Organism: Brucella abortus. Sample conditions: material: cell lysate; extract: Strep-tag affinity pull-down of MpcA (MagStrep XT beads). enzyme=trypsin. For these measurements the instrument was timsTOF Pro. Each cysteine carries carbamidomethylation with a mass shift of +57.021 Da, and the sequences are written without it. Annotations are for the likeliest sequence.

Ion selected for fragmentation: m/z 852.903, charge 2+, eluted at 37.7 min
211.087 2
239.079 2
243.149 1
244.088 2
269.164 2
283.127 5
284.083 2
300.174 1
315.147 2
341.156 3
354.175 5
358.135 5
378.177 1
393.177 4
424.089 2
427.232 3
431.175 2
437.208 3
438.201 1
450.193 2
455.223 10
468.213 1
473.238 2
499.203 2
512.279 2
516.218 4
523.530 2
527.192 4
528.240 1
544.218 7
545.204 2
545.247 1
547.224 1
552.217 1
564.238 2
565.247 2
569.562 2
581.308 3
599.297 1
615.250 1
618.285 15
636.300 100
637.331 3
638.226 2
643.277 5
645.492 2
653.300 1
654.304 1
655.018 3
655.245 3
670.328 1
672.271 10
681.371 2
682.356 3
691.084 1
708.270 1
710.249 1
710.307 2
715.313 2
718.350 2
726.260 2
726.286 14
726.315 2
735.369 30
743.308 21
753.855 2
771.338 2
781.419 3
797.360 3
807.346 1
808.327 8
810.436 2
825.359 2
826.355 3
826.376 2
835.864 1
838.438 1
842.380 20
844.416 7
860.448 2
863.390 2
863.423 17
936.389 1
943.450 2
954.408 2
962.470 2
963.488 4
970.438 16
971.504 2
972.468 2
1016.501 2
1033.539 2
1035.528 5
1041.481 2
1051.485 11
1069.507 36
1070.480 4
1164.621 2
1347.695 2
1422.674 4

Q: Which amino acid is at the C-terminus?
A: Y = tyrosine.

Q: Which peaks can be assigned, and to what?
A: y2 283.127, y4 468.213, y6 636.300, y7 735.369, y8 863.423, y10 1033.539, y12 1347.695, b3 244.088, b4 358.135, b5 544.218, b6 672.271, b7 743.308, b8 842.380, b9 970.438, b10 1069.507, b14 1422.674, y3-H2O 393.177, y4-H2O 450.193, y6-H2O 618.285, y7-NH3 718.350, y10-NH3 1016.501, b5-NH3 527.192, b6-NH3 655.245, b7-NH3 726.286, b8-NH3 825.359, b10-H2O 1051.485, a5 516.218, a7 715.313, internal-WQ 315.147, internal-PAGQ 354.175, internal-QAVQ 427.232, internal-PAGQT 455.223

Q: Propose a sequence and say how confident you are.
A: GDANWQAVQVPAGQTY
Match probability: 0.99
Other possibilities: none